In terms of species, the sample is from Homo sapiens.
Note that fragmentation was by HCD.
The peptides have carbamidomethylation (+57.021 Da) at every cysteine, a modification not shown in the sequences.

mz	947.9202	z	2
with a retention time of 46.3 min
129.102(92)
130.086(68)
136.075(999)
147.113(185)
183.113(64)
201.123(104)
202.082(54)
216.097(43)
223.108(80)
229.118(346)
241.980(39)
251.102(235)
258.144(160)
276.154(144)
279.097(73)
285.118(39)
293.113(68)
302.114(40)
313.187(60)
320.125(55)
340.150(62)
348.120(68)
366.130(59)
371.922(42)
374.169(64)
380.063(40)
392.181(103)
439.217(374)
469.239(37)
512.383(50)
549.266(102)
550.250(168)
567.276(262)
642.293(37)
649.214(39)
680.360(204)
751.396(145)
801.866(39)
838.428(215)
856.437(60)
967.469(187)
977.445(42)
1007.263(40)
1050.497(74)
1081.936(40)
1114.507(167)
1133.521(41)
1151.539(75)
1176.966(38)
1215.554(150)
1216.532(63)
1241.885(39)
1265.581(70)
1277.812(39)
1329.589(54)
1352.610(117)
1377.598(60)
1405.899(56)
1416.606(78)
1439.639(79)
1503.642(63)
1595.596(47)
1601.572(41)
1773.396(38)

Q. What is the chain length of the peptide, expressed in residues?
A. Residue count: 16.

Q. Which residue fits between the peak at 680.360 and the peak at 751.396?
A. A residue mass of 71.037, that of alanine (A), matches the observed gap of 71.036.

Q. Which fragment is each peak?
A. 147.113 -> y1 +K, 276.154 -> y2 +E, 439.217 -> y3 +Y, 567.276 -> y4 +Q, 680.360 -> y5 +L, 751.396 -> y6 +A, 838.428 -> y7 +S, 967.469 -> y8 +E, 1114.507 -> y9 +M(+15.99), 1215.554 -> y10 +T, 1329.589 -> y11 +N, 229.118 -> b2 +LD, 392.181 -> b3 +Y, 129.102 -> y1-18, 130.086 -> y1-17, 258.144 -> y2-18, 549.266 -> y4-18, 550.250 -> y4-17, 374.169 -> b3-18, 201.123 -> a2, 202.082 -> int(SN), 216.097 -> int(NT), 223.108 -> int(YS-28), 251.102 -> int(YS), 279.097 -> int(DY), 293.113 -> int(YE), 313.187 -> int(ALQ), 348.120 -> int(DYS-18), 366.130 -> int(DYS), 136.075 -> immonium Y

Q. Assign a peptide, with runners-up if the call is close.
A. LDYSSNTM(+15.99)ESALQYEK
Estimated probability: 99%
Not ruled out: none in contention

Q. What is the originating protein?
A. Cysteine--tRNA ligase, cytoplasmic (CARS1, P49589), residues 442 to 457.

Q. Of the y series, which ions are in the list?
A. y1, y2, y3, y4, y5, y6, y7, y8, y9, y10 and y11.